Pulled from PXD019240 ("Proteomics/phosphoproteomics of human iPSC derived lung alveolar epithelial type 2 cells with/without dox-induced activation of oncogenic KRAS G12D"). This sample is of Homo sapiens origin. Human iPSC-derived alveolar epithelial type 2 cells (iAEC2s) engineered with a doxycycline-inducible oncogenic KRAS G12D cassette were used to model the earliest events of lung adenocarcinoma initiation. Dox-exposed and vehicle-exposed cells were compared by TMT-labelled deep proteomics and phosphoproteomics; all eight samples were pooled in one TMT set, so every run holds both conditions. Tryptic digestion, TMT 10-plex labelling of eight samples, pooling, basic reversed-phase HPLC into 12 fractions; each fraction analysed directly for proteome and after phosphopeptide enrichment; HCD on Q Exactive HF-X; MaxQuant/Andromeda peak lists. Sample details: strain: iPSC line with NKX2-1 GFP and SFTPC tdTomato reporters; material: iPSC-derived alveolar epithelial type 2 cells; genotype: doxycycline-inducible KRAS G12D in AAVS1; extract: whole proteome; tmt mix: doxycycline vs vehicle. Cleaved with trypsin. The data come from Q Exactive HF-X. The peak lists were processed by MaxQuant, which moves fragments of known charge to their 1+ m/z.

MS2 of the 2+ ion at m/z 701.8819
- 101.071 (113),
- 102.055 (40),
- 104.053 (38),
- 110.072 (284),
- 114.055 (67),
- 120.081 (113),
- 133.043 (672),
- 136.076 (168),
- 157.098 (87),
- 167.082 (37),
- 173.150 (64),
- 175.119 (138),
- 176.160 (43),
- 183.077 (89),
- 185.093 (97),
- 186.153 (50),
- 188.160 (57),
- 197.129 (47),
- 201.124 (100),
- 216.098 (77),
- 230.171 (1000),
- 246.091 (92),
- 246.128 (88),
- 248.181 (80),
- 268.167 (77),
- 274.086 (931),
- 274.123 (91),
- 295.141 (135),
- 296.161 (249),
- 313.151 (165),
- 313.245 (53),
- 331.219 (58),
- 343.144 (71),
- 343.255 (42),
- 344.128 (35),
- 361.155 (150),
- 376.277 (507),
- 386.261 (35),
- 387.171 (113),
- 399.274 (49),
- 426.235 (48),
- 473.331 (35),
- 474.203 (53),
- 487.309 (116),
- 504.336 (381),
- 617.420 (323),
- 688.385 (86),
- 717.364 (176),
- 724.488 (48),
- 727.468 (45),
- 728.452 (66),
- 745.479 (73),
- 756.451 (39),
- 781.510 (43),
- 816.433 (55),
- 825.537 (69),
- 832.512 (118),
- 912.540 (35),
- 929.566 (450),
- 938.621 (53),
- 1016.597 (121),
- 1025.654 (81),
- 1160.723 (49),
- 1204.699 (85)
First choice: [+42.0106]-AC[+57.0215]LSPSQLQK[+229.1629] - 0.99
Modifications: acetylation on the N-terminus, carbamidomethylation on C2 and a TMT 6/10/11-plex tag on K10
Calculated mass: 1401.7489 Da
Mass error: +0.3 ppm
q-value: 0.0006
From protein: Phytanoyl-CoA dioxygenase domain-containing protein 1 (PHYHD1, Q5SRE7)
Position in protein: 2-11
Protein's organism: Homo sapiens
Residues the ladder does not order: none
Assigned peaks: 376.277 -> y1 | 504.336 -> y2 | 617.420 -> y3 | 745.479 -> y4 | 832.512 -> y5 | 929.566 -> y6 | 1016.597 -> y7 | 114.055 -> b1 | 274.086 -> b2 | 387.171 -> b3 | 474.203 -> b4 | 487.309 -> y2-17 | 727.468 -> y4-18 | 728.452 -> y4-17 | 912.540 -> y6-17 | 246.091 -> a2 | 295.141 -> int(PSQ-18) | 313.151 -> int(PSQ) | 343.144 -> int(C[+57.0215]LS-18) | 361.155 -> int(C[+57.0215]LS) | 426.235 -> int(PSQL) | 101.071 -> Q immonium | 133.043 -> C(cam) immonium | 230.171 -> intact tag